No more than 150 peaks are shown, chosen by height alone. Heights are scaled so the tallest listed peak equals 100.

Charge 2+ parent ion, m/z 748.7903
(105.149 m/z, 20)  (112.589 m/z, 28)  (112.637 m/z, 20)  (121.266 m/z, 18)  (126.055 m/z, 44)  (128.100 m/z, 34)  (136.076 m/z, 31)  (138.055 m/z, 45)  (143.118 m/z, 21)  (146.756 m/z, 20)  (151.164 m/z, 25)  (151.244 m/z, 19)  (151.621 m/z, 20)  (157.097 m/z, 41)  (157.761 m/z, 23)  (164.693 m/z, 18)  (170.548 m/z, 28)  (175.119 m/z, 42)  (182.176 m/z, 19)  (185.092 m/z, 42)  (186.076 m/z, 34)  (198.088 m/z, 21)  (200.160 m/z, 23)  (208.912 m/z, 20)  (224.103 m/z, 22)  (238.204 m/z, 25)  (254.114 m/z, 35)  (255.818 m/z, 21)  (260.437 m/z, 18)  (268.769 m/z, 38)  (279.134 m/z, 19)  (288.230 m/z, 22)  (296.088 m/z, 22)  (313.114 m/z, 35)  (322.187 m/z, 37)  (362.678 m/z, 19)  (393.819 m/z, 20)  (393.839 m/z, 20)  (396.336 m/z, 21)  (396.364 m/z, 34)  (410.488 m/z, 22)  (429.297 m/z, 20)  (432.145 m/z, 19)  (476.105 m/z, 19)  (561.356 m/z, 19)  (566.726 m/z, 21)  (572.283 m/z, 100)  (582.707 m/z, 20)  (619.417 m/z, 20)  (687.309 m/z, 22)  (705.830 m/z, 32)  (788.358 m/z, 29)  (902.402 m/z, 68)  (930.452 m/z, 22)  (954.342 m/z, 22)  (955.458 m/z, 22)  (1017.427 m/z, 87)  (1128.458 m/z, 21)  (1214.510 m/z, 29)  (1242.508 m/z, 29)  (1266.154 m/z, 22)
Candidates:
1. SPS[Phospho]QDNTDSYFR (prob. 95%)
Modified residues: phosphorylation on S3
Molecular formula: C59H86N17O27P
Mass error: +2.9 ppm
Backbone bonds with an ion: 8 of 11
From protein: Ras GTPase-activating protein nGAP (RASAL2, Q9UJF2)
Position in protein: 663-674
Protein's organism: Homo sapiens
Order taken from the database: S1-P2, S3-Q4, S9-Y10
Marked peaks: 136.076 imm(Y); 157.097 a2; 175.119 y1; 185.092 b2; 254.114 b3-H3PO4; 322.187 y2; 572.283 y4; 687.309 y5; 788.358 y6; 902.402 y7; 1017.427 y8; 1128.458 y9-NH3; 1214.510 y10-H3PO4

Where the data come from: The biological source of the sample is Homo sapiens. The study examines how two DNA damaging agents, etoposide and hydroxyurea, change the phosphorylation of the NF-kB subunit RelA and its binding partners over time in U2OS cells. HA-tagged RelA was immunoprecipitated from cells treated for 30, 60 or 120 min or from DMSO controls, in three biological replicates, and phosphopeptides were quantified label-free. Proteins were cut into peptides with trypsin. Mass spectrometer Q Exactive HF, fragmentation CID.